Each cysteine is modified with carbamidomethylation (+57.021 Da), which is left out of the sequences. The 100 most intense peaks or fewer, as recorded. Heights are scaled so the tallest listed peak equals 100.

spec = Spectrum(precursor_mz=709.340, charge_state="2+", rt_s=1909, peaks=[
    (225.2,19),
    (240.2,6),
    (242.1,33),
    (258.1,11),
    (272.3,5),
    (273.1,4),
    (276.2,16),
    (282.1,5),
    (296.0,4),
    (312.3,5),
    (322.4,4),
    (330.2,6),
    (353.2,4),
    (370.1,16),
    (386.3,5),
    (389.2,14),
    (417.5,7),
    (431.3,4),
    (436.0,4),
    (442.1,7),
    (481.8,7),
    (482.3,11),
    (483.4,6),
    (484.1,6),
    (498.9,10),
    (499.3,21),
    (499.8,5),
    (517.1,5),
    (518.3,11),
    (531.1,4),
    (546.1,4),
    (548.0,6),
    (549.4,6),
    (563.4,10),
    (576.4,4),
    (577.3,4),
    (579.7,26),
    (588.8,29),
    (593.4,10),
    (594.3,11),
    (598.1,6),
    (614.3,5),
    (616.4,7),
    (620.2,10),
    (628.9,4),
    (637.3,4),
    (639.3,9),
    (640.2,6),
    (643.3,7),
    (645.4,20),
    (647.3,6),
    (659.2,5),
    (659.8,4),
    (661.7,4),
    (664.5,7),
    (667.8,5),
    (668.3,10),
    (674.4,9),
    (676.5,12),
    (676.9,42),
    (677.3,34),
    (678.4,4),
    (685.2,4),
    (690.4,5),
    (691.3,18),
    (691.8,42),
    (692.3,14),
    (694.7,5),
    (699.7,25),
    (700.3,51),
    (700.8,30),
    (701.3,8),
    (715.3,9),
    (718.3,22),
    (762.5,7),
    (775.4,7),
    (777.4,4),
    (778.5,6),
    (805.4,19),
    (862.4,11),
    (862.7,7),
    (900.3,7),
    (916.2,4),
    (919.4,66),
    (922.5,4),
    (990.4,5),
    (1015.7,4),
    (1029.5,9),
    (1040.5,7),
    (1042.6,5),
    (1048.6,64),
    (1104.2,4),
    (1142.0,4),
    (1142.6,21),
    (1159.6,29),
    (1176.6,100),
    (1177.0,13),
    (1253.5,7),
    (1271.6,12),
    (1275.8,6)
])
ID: LQQEGGSAEEIEK
Probability correct: 99%
Modified residues: none
Formula: C58H96N16O25
Calculated monoisotopic mass: 1416.6733 Da
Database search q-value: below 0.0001
Source protein: Flap endonuclease 1 (AB1Y20_009912, A0AB34K6R9)
Residues: 116-128
Species: Prymnesium parvum
Measured neutral mass: 1416.665 Da
Interpreted peaks: 276.2 (y2); 389.2 (y3); 518.3 (y4); 647.3 (y5); 718.3 (y6); 805.4 (y7); 862.4 (y8); 919.4 (y9); 1048.6 (y10); 1176.6 (y11); 588.8 (y11++); 242.1 (b2); 370.1 (b3); 499.3 (b4); 900.3 (b9); 1029.5 (b10); 1142.6 (b11); 1271.6 (b12); 258.1 (y2-H2O); 1159.6 (y11-NH3); 225.2 (b2-NH3); 353.2 (b3-NH3); 482.3 (b4-NH3); 1253.5 (b12-H2O); 700.8 (p-H2O++)

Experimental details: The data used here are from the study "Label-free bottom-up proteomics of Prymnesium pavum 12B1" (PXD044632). Sample from Prymnesium parvum. The protease used was trypsin. Instrument: Orbitrap Fusion, CID. Fragment tolerance: 0.5 m/z.